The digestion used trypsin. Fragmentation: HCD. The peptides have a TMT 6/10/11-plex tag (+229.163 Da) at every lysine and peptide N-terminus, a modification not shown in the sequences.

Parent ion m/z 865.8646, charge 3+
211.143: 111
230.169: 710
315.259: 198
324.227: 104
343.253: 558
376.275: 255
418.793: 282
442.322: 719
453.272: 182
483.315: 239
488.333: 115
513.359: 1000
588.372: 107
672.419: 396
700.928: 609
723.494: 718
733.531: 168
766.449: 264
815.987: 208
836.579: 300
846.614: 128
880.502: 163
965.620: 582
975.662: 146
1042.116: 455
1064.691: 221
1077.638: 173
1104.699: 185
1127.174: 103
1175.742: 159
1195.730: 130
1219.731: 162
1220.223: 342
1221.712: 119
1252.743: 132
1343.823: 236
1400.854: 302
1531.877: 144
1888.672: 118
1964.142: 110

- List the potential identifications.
  LVAPLIEVMGPAAEELKK 90%

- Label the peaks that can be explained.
  211.143 internal PL | 230.169 intact tag | 315.259 a1 | 324.227 internal PLI | 343.253 b1 | 376.275 y1 | 442.322 b2 | 453.272 internal PLIE | 488.333 y4++ | 513.359 b3 | 588.372 y6++ | 672.419 y8++ | 700.928 y9++ | 723.494 b5 | 733.531 y2 | 766.449 y10++ | 815.987 y11++ | 836.579 b6 | 846.614 y3 | 880.502 y12++ | 965.620 b7 | 975.662 y4 | 1042.116 y15++ | 1064.691 b8 | 1077.638 y16++ | 1104.699 y5 | 1127.174 y17++ | 1175.742 y6 | 1195.730 b9 | 1252.743 b10 | 1343.823 y8 | 1400.854 y9 | 1531.877 y10

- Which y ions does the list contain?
  y1, y2, y3, y4, y5, y6, y8, y9, y10, y11, y12, y15, y16 and y17.

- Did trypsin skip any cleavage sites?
  Yes, 1; the enzyme did not cut after K17.

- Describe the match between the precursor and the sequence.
  Theoretical m/z = 865.8636, thus error = +1.2 ppm.